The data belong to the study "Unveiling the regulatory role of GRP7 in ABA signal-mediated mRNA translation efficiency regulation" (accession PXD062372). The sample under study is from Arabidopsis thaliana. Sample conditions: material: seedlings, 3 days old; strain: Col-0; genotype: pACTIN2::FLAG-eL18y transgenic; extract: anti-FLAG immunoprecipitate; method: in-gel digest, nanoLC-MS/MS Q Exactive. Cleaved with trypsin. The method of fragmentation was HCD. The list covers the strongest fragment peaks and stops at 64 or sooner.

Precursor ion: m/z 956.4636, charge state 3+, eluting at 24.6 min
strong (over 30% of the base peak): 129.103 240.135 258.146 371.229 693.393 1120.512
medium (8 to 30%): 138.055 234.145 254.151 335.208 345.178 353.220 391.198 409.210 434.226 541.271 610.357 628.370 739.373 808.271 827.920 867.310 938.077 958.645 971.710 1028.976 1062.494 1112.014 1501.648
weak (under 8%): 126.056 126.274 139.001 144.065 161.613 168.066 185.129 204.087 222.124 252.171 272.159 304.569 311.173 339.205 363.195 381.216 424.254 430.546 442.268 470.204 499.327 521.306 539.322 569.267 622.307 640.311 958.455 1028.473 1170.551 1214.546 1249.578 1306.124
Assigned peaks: none
Assignment: no confident match
Precursor neutral mass: 2866.369 Da